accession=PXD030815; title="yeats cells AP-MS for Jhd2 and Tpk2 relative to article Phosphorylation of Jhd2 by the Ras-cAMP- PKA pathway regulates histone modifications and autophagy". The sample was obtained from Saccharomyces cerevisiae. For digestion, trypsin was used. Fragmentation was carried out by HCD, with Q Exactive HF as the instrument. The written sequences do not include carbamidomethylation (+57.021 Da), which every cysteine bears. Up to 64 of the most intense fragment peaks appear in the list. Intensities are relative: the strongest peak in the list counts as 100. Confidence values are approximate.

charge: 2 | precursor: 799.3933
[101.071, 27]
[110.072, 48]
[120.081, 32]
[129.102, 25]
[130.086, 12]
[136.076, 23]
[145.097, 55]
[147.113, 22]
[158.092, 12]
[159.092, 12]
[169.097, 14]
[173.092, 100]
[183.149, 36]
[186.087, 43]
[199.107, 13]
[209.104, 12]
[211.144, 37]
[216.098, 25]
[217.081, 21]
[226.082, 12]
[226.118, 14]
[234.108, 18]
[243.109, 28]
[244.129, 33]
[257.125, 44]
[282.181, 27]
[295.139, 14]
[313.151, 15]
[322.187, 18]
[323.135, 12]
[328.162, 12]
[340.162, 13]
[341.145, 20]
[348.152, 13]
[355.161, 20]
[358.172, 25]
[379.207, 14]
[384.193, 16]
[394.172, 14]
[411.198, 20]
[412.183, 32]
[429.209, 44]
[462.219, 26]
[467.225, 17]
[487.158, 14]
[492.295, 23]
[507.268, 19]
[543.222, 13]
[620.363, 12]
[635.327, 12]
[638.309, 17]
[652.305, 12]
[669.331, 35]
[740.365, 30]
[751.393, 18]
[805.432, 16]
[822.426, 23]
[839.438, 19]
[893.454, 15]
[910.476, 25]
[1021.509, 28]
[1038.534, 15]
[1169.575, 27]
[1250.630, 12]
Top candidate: TAANAMQAVAHIANQS
Confidence: very high, 99%
Modified residues: none
Formula: C65H108N22O23S
Error: +2.6 ppm
Backbone bonds with an ion: 11 of 15
Protein: Elongation factor 3A (YEF3, P16521)
Location: 63-78
Protein's organism: Saccharomyces cerevisiae
Peptide ends: one end was not made by the enzyme
Peaks accounted for: {"101.071": "imm(Q)", "110.072": "imm(H)", "145.097": "a(2)", "158.092": "internal AN-CO", "173.092": "b(2)", "186.087": "internal AN", "209.104": "internal AH", "216.098": "y(2)-H2O", "217.081": "y(2)-NH3", "226.118": "b(3)-H2O", "234.108": "y(2)", "243.109": "internal NQ", "244.129": "b(3)", "257.125": "internal AAN", "322.187": "internal AHI", "328.162": "internal AANA", "340.162": "b(4)-H2O", "341.145": "b(4)-NH3", "348.152": "y(3)", "358.172": "b(4)", "379.207": "internal AVAH", "411.198": "b(5)-H2O", "412.183": "b(5)-NH3", "429.209": "b(5)", "543.222": "b(6)-NH3", "652.305": "y(6)-NH3", "669.331": "y(6)", "740.365": "y(7)", "839.438": "y(8)", "893.454": "y(9)-NH3", "910.476": "y(9)", "1021.509": "y(10)-NH3", "1038.534": "y(10)", "1169.575": "y(11)", "1250.630": "b(13)"}